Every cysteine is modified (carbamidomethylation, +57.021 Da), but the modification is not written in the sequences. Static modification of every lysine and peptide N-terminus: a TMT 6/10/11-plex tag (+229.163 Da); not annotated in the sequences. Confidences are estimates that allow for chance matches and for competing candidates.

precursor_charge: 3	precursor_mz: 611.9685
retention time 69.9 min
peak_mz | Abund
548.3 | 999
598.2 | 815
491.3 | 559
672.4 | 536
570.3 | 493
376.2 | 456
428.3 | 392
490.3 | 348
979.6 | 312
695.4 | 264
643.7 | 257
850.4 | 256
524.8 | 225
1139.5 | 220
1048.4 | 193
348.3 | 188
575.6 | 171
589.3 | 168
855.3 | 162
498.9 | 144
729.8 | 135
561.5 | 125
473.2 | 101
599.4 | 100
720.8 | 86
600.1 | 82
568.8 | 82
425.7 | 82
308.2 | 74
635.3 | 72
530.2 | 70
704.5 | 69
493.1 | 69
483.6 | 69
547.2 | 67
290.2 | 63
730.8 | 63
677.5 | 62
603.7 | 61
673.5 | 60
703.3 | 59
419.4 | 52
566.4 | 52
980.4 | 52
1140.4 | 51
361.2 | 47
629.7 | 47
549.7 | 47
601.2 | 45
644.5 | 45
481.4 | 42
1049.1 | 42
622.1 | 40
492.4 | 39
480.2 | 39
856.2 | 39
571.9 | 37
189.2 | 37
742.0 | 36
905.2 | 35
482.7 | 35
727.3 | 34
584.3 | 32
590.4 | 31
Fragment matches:
376.2	y(1)+ +K
491.3	y(2)+ +D
548.3	y(3)+ +G
695.4	y(4)+ +F
348.3	y(4)++
855.3	y(5)+ +C
428.3	y(5)++
566.4	y(7)++ +FE
361.2	b(1)+ +M
589.3	b(3)+ +LD
703.3	b(4)+ +N
850.4	b(5)+ +F
425.7	b(5)++
979.6	b(6)+ +E
490.3	b(6)++
1139.5	b(7)+ +C
570.3	b(7)++
643.7	b(8)++ +F
672.4	b(9)++ +G
729.8	b(10)++ +D
720.8	b(10)-H2O++
561.5	b(7)-H2O++ or a(3)+
492.4	y(2)+ isotope
590.4	b(3)+ isotope
856.2	y(5)+ isotope
980.4	b(6)+ isotope
1140.4	b(7)+ isotope
Best match: MLDNFECFGDK
Assignment confidence: very high, 99%
Molecular formula: C75[13C]8H126N16[15N]2O24S2; Calculated mass: 1832.8843 Da; Mass error: -0.3 ppm; Explained intensity: 66%; Species: Mus musculus; Observed mass: 1832.884 Da; Order taken from the database: L2-D3

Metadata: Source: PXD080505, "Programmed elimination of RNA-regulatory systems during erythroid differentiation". Organisms in this study: Homo sapiens and Mus musculus. Sample conditions: material: sorted blood reticulocytes; method: TMT multiplexed, SPS-MS3 with FAIMS; fraction: BPRP fraction 06. Peptides were produced with trypsin as the protease. Fragmentation used: CID. Fragment masses are of low resolution, good to about 0.5 m/z.